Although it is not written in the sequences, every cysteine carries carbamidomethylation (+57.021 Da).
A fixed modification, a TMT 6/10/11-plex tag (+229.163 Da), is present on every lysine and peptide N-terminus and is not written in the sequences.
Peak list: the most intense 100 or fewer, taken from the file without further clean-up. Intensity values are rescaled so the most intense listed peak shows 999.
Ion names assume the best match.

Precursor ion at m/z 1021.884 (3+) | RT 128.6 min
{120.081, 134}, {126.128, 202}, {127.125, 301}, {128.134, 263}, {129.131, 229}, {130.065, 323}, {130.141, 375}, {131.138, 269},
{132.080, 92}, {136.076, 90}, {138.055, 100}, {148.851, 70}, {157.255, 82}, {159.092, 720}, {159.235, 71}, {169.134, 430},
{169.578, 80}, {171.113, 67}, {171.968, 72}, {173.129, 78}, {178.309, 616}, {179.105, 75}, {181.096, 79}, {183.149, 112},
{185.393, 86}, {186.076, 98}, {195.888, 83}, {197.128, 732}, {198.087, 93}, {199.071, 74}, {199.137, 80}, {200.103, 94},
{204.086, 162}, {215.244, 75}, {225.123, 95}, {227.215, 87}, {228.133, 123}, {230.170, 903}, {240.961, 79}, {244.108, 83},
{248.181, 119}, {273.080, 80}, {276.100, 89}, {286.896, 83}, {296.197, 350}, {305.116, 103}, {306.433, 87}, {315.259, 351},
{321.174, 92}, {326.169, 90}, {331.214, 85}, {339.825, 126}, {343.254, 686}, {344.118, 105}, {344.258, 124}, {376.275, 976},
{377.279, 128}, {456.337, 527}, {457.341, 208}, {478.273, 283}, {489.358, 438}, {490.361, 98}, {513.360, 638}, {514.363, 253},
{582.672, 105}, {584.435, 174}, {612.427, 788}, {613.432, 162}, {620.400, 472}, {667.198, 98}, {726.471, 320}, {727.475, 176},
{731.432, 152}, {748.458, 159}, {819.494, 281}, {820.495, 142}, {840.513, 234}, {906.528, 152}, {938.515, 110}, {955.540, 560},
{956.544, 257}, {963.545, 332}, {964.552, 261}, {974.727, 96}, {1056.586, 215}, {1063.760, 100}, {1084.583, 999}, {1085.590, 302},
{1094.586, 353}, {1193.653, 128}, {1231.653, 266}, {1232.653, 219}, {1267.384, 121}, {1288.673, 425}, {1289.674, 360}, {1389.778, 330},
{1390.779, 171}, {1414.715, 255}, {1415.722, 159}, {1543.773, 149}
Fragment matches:
m/z 376.275: y1
m/z 489.358: y2
m/z 620.400: y3
m/z 748.458: y4
m/z 819.494: y5
m/z 906.528: y6
m/z 963.545: y7
m/z 1094.586: y8
m/z 1193.653: y9
m/z 1389.778: y11
m/z 343.254: b1
m/z 456.337: b2
m/z 513.360: b3
m/z 612.427: b4
m/z 726.471: b5
m/z 840.513: b6
m/z 955.540: b7
m/z 1084.583: b8
m/z 1231.653: b9
m/z 1288.673: b10
m/z 731.432: y4-NH3
m/z 938.515: b7-NH3
m/z 1543.773: b12-H2O
m/z 315.259: a1
m/z 584.435: a4
m/z 1056.586: a8
m/z 169.134: internal PV-CO
m/z 171.113: internal IG
m/z 197.128: internal PV
m/z 200.103: internal AQ
m/z 244.108: internal GW
m/z 276.100: internal MGS
m/z 296.197: internal PVV
m/z 344.118: internal NND
m/z 120.081: immonium F
m/z 159.092: immonium W
m/z 230.170: tag ion
m/z 126.128: tag reporter
m/z 127.125: tag reporter
m/z 128.134: tag reporter
m/z 129.131: tag reporter
m/z 130.141: tag reporter
m/z 131.138: tag reporter
m/z 344.258: b1 13C
m/z 377.279: y1 13C
m/z 457.341: b2 13C
m/z 490.361: y2 13C
m/z 514.363: b3 13C
m/z 613.432: b4 13C
m/z 727.475: b5 13C
m/z 820.495: y5 13C
m/z 956.544: b7 13C
m/z 964.552: y7 13C
m/z 1085.590: b8 13C
m/z 1232.653: b9 13C
m/z 1289.674: b10 13C
m/z 1390.779: y11 13C
Suggested sequence: IIGVNNDEFGWSIPVVMGSAQMIK (near certain)
PTMs: only the fixed ones; Chemical formula: C133[13C]8H225N31[15N]2O38S2; Calculated mass: 3062.6339 Da; Intensity explained: 78%; Bond coverage: 20 of 23; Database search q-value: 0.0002; From protein: Acylcarnitine hydrolase (Ces2c, Q91WG0); Protein's organism: Mus musculus; Observed mass: 3062.630 Da; Residues the ladder does not order: W11-I13, P14-V15

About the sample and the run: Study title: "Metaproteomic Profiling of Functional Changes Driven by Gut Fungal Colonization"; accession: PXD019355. Origin (species): Mus musculus. Enzymatic digestion was performed using trypsin. Fragment spectra were generated by HCD and measured on Orbitrap Fusion Lumos.